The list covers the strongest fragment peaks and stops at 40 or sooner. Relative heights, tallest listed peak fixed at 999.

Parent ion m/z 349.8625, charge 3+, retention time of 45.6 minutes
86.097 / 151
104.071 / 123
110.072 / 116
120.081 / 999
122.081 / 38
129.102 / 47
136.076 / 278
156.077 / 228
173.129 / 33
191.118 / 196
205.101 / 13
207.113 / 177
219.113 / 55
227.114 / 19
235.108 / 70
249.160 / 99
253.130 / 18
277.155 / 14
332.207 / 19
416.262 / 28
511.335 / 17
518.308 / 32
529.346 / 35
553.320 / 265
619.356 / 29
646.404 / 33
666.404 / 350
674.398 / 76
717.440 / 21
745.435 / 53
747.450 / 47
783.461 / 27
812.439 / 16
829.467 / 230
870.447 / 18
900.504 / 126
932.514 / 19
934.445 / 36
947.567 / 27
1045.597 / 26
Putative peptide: FAYLGRLAH (confidence 0.99)
Elemental formula: C50H74N14O11
Calculated mass: 1046.5661 Da
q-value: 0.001
Taxon: Homo sapiens
Fragment ions: 156.08 [y1+] | 227.11 [y2+] | 553.32 [y5+] | 666.40 [y6+] | 829.47 [y7+] | 900.50 [y8+] | 219.11 [b2+] | 812.44 [y7-NH3+] | 191.12 [a2+] | 207.11 [int(AY-CO)] | 235.11 [int(AY)] | 249.16 [int(YL-CO)] | 277.16 [int(YL)] | 86.10 [imm. L/I] | 110.07 [imm. H] | 120.08 [imm. F] | 136.08 [imm. Y]

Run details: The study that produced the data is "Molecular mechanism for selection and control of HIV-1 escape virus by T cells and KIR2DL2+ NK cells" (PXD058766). The study covers Homo sapiens and Human immunodeficiency virus 1. The sample: strain: CD4.221-C*12:02; material: B lymphoblastoid cells; treatment: HIV-1 NL4-3 PolV472A infection; genotype: virus Pol V472A mutant; time: 3 days post infection; extract: HLA class I peptides (W6/32 immunoprecipitation); fraction: even fraction pool. No protease was added before measurement. The experiment used Q Exactive HF as its mass spectrometer.